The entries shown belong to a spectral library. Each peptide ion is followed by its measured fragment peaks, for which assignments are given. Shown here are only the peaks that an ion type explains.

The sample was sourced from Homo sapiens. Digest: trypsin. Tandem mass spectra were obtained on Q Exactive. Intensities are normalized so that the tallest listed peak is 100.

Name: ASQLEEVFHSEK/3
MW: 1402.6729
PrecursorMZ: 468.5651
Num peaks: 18
101.072 47 Imm-Q
102.054 29 Imm-E
110.072 47 Imm-H
120.081 100 Imm-F
131.083 39 a2
147.112 41 y1
258.144 11 y2-H2O
363.188 29 y3
429.212 12 y7-H2O 2+
493.732 34 y8-H2O 2+
500.247 32 y4
502.739 12 y8 2+
614.299 24 y10-H2O 2+
647.315 46 y5
746.383 26 y6
875.427 33 y7
986.455 10 y8-H2O
1004.469 29 y8
How sure: 0.99

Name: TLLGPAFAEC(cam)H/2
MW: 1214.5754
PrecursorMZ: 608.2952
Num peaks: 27
110.072 7 Imm-H
120.081 7 Imm-F
143.118 7 LG-CO internal
156.077 22 y1
171.113 4 LG internal
187.145 100 a2
215.139 60 b2
219.113 1 AF internal
268.164 2 LGP internal
298.094 5 y2-H2O
310.211 2 b3-H2O
361.117 2 AEC(cam) internal
373.186 2 GPAF internal
385.246 2 b4
387.203 3 PAFA internal
416.180 22 y7 2+
444.687 3 y8 2+
445.148 10 y3
516.185 18 y4
663.256 23 y5
676.275 3 PAFAEC(cam) internal
734.293 13 y6
813.334 2 y7-H2O
831.345 23 y7
870.358 4 y8-H2O
888.366 38 y8
1001.450 19 y9
How sure: 0.99